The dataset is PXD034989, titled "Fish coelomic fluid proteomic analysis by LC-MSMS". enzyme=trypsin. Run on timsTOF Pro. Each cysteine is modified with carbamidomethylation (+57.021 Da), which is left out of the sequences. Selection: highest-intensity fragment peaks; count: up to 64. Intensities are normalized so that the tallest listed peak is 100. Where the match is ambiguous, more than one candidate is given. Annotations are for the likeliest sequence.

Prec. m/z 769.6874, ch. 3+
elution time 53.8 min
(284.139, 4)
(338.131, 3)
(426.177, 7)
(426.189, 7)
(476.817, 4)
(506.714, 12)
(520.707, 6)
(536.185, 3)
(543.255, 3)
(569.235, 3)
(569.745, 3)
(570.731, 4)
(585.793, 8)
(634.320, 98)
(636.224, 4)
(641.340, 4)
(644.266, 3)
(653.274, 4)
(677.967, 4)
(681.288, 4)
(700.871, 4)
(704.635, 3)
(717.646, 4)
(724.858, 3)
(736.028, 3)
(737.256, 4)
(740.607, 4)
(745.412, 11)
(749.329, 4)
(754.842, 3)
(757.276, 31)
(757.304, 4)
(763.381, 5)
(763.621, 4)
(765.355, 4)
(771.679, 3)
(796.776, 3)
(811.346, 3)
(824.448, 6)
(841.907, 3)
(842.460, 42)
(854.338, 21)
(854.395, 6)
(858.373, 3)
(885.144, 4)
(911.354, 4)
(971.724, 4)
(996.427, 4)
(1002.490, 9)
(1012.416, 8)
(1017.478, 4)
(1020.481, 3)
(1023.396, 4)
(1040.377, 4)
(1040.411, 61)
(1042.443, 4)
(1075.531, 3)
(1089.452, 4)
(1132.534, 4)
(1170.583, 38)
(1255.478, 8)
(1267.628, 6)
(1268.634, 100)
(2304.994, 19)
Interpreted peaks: 745.412 -> y7 | 842.460 -> y8 +P | 1002.490 -> y9 +C | 1170.583 -> y11 +PA | 585.793 -> y11++ | 1267.628 -> y12 +P | 634.320 -> y12++ | 757.276 -> b6 | 854.338 -> b7 +P | 1040.411 -> b8 +W | 520.707 -> b8++ | 569.235 -> b9++ +P | 653.274 -> b11++ +PA | 824.448 -> y8-H2O | 644.266 -> b11-H2O++ | 1012.416 -> a8 | 284.139 -> internal PW | 426.177 -> internal PPAC
Likeliest peptide: METHEEPWPPACPPLETASK (confidence 90%)
Modifications: only the fixed ones
Formula: C101H151N25O33S2
Explained intensity: 55%
Order taken from the database: M1-E6, P10-A11, P14-K20